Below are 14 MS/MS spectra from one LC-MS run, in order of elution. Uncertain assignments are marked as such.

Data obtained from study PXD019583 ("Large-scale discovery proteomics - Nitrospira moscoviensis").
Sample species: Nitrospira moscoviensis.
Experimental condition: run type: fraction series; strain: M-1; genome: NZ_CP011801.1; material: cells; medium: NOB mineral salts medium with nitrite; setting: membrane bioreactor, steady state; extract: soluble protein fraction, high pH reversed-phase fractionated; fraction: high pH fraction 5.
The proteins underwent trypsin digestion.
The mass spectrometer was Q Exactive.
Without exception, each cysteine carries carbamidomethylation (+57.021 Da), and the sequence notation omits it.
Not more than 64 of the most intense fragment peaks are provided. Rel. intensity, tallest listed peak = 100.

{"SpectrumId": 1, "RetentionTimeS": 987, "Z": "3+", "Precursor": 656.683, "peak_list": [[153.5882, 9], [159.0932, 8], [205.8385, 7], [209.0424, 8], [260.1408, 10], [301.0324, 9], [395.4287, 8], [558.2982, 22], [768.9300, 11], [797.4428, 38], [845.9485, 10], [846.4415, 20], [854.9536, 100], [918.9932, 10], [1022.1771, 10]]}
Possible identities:
  MKN(deam)GSVVRPSPAGKPGGATR, strong
Matched intensity: 79%
Peaks accounted for:
b(2): 260.1408
y(6): 558.2982
y(16)++: 768.9300
y(17)++: 797.4428
y(18)-H2O++: 845.9485
y(18)-NH3++: 846.4415
y(18)++: 854.9536
y(19)++: 918.9932

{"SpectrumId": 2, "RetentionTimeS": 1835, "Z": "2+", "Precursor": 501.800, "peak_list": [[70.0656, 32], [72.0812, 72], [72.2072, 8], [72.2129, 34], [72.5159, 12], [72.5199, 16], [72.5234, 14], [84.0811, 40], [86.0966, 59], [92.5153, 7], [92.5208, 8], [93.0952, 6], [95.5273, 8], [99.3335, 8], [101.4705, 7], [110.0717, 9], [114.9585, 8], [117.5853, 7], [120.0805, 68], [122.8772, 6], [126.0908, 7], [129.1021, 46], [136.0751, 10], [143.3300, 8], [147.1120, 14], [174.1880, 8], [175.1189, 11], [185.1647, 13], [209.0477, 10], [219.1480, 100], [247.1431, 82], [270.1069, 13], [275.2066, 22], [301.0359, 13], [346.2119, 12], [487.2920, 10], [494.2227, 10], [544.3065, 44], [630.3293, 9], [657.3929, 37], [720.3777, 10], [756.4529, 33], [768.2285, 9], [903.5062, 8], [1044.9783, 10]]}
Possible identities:
  VFVIGPDKK, very strong
Matched intensity: 70%
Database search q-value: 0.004
Peaks accounted for:
Imm-P: 70.0656
Imm-V: 72.0812
Imm-K-NH3: 84.0811
Imm-L/I: 86.0966
Imm-F: 120.0805
y(1)-H2O: 129.1021
y(1): 147.1120
a(2): 219.1480
b(2): 247.1431
internal GPD: 270.1069
y(2): 275.2066
b(3): 346.2119
y(4): 487.2920
y(5): 544.3065
y(6): 657.3929
y(7): 756.4529

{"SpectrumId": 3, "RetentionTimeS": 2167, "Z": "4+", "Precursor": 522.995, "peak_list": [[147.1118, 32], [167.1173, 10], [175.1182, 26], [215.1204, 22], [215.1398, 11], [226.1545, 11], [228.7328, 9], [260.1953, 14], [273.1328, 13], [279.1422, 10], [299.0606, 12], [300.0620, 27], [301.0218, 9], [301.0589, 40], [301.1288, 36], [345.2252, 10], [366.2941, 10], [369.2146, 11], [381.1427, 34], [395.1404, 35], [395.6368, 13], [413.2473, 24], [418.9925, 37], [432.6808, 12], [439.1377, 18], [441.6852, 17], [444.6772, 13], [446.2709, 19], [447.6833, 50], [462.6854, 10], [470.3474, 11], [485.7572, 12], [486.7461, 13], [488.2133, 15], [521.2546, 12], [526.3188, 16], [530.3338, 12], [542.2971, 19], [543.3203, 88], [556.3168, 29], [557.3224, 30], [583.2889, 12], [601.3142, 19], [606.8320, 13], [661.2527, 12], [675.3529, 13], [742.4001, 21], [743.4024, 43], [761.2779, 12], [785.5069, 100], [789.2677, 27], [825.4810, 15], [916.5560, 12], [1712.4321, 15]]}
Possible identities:
  CEGHQ(-nh3)GHVFNDGPKPTGLR, very weak
Peaks accounted for:
y(1): 175.1182
y(3): 345.2252
internal PTGL: 369.2146
b(7)++: 395.1404
y(8)++: 413.2473
b(8)++: 444.6772
y(4): 446.2709
y(5): 543.3203
y(11)++: 601.3142
b(12)++: 661.2527
a(7): 761.2779
b(7): 789.2677
y(8): 825.4810

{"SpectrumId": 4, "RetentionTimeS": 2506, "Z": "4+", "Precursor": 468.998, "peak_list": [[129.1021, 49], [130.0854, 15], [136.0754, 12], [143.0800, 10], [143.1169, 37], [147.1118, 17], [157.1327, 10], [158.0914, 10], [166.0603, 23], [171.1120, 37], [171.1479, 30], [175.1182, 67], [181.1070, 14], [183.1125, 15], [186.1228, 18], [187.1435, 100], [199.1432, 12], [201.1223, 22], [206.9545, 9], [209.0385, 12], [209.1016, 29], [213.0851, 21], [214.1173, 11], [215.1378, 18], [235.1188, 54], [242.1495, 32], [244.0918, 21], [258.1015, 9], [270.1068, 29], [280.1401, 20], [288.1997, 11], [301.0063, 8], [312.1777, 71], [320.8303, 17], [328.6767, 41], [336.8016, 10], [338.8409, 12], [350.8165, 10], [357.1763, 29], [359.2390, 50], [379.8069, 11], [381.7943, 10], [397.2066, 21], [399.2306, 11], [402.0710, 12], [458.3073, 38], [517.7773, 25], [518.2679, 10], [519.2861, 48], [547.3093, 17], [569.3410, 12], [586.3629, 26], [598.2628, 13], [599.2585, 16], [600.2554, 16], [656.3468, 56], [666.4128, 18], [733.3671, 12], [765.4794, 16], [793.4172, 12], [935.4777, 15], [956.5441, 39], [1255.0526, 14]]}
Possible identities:
  LQDLGPDVVAAHHGSLSR selected as M+1, strong
Matched intensity: 26%
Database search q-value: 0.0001
Peaks accounted for:
y(1)-NH3: 158.0914
y(1): 175.1182
b(2): 242.1495
internal GPD: 270.1068
internal AAH: 280.1401
y(6)++: 328.6767
b(3): 357.1763
y(7)++: 397.2066
y(10)++: 517.7773
y(5): 519.2861
y(6): 656.3468
y(9): 935.4777

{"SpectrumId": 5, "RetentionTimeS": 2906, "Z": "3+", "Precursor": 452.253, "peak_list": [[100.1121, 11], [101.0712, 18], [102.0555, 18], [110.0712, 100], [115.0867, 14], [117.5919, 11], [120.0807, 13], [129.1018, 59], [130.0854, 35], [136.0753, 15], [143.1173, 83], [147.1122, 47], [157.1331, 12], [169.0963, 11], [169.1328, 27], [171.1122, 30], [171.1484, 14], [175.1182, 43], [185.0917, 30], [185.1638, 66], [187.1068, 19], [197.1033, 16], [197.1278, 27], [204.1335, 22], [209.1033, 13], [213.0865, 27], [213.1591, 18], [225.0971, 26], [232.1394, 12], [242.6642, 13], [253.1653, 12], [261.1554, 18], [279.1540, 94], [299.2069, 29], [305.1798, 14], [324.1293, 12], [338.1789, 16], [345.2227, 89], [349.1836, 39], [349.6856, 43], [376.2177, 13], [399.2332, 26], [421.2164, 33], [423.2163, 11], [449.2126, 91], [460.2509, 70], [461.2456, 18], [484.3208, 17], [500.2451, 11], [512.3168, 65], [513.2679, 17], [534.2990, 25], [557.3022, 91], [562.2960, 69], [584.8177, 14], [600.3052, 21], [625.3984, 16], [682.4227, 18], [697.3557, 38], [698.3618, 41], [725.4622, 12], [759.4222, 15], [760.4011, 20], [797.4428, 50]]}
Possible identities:
  LRELLGDPDLGR selected as M+1, very strong
Matched intensity: 31%
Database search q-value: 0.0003
Peaks accounted for:
Imm-E: 102.0555
y(1): 175.1182
y(2): 232.1394
b(2)-NH3: 253.1653
y(5)++: 279.1540
y(3): 345.2227
b(3): 399.2332
y(4): 460.2509
a(4): 484.3208
b(4): 512.3168
y(5): 557.3022
b(5): 625.3984
b(6): 682.4227
b(7): 797.4428

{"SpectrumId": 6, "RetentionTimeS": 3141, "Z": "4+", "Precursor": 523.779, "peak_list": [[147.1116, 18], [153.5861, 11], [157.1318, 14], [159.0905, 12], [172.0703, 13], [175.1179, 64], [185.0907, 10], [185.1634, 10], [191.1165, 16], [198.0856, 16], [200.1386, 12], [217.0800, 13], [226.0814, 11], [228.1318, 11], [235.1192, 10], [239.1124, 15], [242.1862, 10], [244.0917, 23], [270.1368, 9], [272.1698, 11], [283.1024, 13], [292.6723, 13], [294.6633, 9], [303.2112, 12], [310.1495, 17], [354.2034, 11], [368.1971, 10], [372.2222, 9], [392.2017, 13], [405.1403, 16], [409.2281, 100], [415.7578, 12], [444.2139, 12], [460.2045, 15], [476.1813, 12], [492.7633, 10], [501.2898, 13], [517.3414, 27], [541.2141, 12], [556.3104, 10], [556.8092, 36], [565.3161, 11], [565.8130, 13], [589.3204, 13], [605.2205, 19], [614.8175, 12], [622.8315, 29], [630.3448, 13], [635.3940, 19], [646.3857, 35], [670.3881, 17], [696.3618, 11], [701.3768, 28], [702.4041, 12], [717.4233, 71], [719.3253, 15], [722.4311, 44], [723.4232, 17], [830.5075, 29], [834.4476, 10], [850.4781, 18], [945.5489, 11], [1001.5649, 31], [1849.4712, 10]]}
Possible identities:
  LKTDTAAFN(deam)QGNLAETLRK, moderate
  LKTDTAAFNQ(deam)GNLAETLRK, very weak
The site of the modification is ambiguous.
Peaks accounted for (best match):
y(1): 147.1116
y(3)-NH3++: 200.1386
b(2): 242.1862
y(2): 303.2112
y(7)++: 415.7578
y(9)++: 501.2898
y(4): 517.3414
y(10)-H2O++: 556.3104
y(10)-NH3++: 556.8092
y(10)++: 565.3161
y(10)++ iso1: 565.8130
y(11)++: 622.8315
b(6): 630.3448
y(5): 646.3857
y(12)++: 696.3618
b(7): 701.3768
y(6): 717.4233
y(7): 830.5075
y(9): 1001.5649

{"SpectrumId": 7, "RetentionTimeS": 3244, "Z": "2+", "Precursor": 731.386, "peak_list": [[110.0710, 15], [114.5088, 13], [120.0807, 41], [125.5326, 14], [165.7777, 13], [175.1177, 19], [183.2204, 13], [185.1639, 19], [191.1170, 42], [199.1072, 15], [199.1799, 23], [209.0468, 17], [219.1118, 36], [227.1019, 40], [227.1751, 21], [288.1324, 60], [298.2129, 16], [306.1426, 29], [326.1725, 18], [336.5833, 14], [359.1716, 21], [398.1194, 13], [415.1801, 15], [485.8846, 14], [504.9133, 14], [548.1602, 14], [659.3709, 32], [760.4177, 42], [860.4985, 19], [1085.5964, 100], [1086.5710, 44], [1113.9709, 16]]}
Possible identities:
  AFSAPEVTGTGK(fo)LR, very weak
Peaks accounted for:
Imm-F: 120.0807
y(1): 175.1177
a(2): 191.1170
internal PE-CO: 199.1072
b(2): 219.1118
internal PE: 227.1019
b(3)-H2O: 288.1324
b(3): 306.1426
b(4)-H2O: 359.1716
y(6): 659.3709
y(7): 760.4177
y(10): 1085.5964

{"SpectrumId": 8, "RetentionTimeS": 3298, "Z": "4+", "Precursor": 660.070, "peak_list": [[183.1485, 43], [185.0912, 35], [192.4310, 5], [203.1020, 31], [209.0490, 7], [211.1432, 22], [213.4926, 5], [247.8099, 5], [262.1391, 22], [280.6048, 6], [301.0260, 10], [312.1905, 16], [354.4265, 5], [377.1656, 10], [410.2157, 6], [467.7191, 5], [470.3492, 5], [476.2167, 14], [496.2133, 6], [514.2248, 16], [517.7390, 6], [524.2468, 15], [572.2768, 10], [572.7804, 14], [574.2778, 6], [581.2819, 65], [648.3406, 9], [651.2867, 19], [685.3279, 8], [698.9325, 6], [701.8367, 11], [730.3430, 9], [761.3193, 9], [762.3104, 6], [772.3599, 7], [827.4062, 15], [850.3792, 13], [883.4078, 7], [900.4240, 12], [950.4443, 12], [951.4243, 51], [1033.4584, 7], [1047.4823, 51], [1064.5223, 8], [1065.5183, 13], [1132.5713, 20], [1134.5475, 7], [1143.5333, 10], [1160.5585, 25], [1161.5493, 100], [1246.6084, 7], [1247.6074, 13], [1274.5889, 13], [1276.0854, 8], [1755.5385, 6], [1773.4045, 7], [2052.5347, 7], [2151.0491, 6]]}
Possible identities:
  TTNPFVRPDDYGIPITAQHHDDK, strong
Matched intensity: 55%
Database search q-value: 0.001
Peaks accounted for:
internal IP-CO: 183.1485
b(2)-H2O: 185.0912
b(2): 203.1020
internal IP: 211.1432
y(2): 262.1391
internal PIT: 312.1905
y(3): 377.1656
y(8)++: 476.2167
y(4)-H2O: 496.2133
y(4): 514.2248
y(9)-NH3++: 524.2468
b(10)++: 572.2768
b(10)++ iso1: 572.7804
y(10)++: 581.2819
internal PITAQH: 648.3406
y(5): 651.2867
b(13)-NH3++: 730.3430
y(6)-NH3: 762.3104
y(7): 850.3792
y(8): 951.4243
y(9)-NH3: 1047.4823
b(10): 1143.5333

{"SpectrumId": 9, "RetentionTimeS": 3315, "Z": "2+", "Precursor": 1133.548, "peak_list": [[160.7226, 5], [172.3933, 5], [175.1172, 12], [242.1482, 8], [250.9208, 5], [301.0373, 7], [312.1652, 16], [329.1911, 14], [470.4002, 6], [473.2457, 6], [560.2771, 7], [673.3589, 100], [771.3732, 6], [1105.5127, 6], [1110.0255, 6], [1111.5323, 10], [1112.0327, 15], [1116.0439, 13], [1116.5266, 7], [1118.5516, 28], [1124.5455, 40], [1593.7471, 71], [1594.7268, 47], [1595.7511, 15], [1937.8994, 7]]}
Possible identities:
  LQQGASGSSLGVGTGVGDISGSPGR plus a sodium ion in place of a proton (+21.982 Da), site not determined, weak
Peaks accounted for:
y(1): 175.1172
b(2): 242.1482
y(3)-NH3: 312.1652
y(3): 329.1911
y(5): 473.2457
y(6): 560.2771
y(7): 673.3589
y(12): 1124.5455
b(18): 1593.7471
b(22): 1937.8994

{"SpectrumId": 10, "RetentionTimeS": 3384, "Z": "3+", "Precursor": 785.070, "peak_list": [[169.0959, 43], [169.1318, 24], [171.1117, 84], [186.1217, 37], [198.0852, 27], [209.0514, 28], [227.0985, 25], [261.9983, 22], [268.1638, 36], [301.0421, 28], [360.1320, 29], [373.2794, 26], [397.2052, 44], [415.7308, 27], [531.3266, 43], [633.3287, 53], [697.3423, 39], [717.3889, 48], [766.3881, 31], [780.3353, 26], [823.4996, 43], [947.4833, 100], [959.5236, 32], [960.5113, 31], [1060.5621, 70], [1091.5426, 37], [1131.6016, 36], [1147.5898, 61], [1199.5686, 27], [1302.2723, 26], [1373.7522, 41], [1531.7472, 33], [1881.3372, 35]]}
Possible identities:
  VAGCAPADHVLISTNGSQAELIK selected as M+2, strong
Matched intensity: 34%
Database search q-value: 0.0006
Peaks accounted for:
b(2): 171.1117
internal AGCA: 360.1320
y(3): 373.2794
internal PADHVL: 633.3287
y(9): 959.5236
y(10): 1060.5621
b(11): 1091.5426
y(11): 1147.5898
y(13): 1373.7522

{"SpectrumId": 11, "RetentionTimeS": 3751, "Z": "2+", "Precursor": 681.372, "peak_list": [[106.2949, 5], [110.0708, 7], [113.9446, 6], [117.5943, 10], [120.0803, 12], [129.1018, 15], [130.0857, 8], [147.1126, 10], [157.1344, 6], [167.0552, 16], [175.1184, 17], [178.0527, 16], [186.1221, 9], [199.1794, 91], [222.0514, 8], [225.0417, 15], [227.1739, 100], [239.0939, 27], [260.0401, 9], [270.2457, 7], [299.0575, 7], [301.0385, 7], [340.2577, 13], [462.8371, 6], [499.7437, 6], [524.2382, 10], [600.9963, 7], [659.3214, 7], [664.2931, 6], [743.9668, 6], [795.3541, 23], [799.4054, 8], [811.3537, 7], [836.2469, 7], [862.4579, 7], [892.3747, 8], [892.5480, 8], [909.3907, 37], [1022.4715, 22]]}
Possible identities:
  ILIINN(deam)GVYGER, strong
Matched intensity: 54%
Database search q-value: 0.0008
Peaks accounted for:
y(1): 175.1184
a(2): 199.1794
b(2): 227.1739
b(3): 340.2577
y(4): 524.2382
y(7): 795.3541
y(8)-NH3: 892.3747
y(8): 909.3907
y(9): 1022.4715

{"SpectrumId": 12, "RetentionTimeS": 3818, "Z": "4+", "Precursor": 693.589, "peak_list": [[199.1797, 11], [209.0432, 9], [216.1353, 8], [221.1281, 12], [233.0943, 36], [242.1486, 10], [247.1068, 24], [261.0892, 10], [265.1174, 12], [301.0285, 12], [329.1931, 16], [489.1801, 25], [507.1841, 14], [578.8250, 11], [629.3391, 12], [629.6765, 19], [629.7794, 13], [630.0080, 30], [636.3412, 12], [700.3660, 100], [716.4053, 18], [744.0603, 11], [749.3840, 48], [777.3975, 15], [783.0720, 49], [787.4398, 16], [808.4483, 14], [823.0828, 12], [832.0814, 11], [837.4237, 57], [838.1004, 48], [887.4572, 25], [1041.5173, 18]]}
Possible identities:
  EMYTFPDRDGTSLTLRPEGTAGTVR selected as M+1, strong
Matched intensity: 65%
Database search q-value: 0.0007
Peaks accounted for:
a(2): 233.0943
internal YT-H2O: 247.1068
b(2): 261.0892
internal YT: 265.1174
b(4)-H2O: 507.1841
y(11)++: 578.8250
y(12)++: 629.3391
y(18)+++: 629.6765
y(18)+++ iso1: 630.0080
y(20)+++: 700.3660
y(21)+++: 749.3840
y(22)+++: 783.0720
y(16)++: 808.4483
y(23)+++: 837.4237
y(9): 887.4572
y(20)-NH3++: 1041.5173

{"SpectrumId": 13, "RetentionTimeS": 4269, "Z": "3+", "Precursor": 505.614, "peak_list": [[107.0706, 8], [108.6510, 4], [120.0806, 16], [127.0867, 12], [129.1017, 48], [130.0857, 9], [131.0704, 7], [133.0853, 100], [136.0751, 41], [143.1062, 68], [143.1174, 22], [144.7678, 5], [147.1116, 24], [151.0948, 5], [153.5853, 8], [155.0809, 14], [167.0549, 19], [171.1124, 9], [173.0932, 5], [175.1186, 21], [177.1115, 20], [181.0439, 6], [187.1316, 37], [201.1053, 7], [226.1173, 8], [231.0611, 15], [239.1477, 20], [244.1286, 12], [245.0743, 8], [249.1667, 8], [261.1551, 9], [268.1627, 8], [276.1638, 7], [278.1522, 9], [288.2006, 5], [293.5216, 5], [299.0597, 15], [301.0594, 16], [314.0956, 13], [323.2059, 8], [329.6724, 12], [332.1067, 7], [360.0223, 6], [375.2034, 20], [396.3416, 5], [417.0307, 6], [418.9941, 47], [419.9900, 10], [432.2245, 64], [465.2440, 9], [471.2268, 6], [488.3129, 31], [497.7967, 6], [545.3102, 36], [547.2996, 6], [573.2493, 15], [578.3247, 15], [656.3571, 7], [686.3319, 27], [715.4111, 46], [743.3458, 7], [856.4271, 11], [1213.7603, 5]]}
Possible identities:
  AEKDELLGILGPMK selected as M+1, very strong
Matched intensity: 30%
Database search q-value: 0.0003
Peaks accounted for:
y(1)-H2O: 129.1017
y(1)-NH3: 130.0857
y(1): 147.1116
a(2): 173.0932
internal LGP: 268.1627
y(2): 278.1522
y(3): 375.2034
y(4): 432.2245
y(5): 545.3102
b(5): 573.2493
b(6): 686.3319
y(7): 715.4111
b(8): 856.4271

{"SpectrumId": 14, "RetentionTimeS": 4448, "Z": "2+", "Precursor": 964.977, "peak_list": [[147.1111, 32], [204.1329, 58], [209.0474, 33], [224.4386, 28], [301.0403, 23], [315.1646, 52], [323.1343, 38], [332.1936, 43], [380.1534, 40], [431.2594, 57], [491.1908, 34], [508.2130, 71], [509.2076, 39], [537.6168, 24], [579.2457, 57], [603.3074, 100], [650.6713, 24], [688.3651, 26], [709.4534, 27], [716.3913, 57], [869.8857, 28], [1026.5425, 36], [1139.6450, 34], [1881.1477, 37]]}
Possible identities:
  EGPNQAQIM(ox)NIIGDVQGK selected as M+1, strong
Matched intensity: 60%
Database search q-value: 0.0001
Peaks accounted for:
y(1): 147.1111
y(2): 204.1329
y(3)-NH3: 315.1646
y(3): 332.1936
b(4)-H2O: 380.1534
y(4): 431.2594
b(5)-H2O: 508.2130
b(6)-H2O: 579.2457
y(6): 603.3074
y(7): 716.3913
y(11)-CH4SO: 1139.6450